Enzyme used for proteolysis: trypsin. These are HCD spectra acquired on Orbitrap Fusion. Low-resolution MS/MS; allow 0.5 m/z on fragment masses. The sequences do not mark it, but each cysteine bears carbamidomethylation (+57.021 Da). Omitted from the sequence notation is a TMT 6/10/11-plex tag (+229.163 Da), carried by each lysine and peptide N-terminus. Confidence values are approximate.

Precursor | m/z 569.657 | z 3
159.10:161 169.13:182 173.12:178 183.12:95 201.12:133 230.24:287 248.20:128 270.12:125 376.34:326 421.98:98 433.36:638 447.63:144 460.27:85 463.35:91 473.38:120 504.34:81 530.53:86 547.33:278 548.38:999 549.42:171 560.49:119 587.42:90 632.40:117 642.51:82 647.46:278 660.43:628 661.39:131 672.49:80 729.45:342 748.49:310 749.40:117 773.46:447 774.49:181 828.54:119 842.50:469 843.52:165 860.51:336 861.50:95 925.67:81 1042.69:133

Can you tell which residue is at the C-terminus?
K = lysine.

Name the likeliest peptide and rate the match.
DDSILSVTVDGK
Match confidence: very high, 99%

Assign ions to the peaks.
173.12: b1²⁺, 376.34: y1, 421.98: b6-H2O²⁺, 433.36: y2, 460.27: b2, 547.33: b3, 548.38: y3, 549.42: y3 isotope, 632.40: a4, 647.46: y4, 660.43: b4, 661.39: b4 isotope, 748.49: y5, 749.40: y5 isotope, 773.46: b5, 774.49: b5 isotope, 842.50: b6-H2O, 843.52: b6-H2O isotope, 860.51: b6, 861.50: b6 isotope

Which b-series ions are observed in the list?
b1, b2, b3, b4, b5 and b6.

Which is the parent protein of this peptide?
Cleavage and polyadenylation specificity factor subunit 3 (CPSF3, Q9UKF6), residues 631 to 642.

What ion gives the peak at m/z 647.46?
m/z 647.46 is assigned as y4, that is, the last 4 residues (VDGK), charge 1+.